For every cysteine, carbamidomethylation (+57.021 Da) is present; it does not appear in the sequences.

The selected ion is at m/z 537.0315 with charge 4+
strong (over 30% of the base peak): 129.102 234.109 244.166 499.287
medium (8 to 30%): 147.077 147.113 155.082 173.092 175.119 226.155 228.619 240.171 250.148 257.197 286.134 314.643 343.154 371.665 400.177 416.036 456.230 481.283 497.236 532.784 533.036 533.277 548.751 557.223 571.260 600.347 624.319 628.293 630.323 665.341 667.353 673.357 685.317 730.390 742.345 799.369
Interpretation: KKDGEKEESKKEETPGTPK [90%]
Modified residues: none | Calculated monoisotopic mass: 2144.0961 Da | Explained intensity: 36% | Protein match: Translocation protein SEC62 (SEC62, Q99442) | Protein positions: 142-160 | Taxon: Homo sapiens | Measured neutral mass: 2144.097 Da | Residues the ladder does not order: D3-T14, P15-T17
What each peak is:
147.113 y1
244.166 y2
499.287 y5
250.148 y5 2+
257.197 b2
129.102 b2 2+
226.155 y2-H2O
240.171 b2-NH3
155.082 PG internal

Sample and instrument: The biological source of the sample is Homo sapiens. The peptides result from digestion with trypsin. Fragmentation | HCD.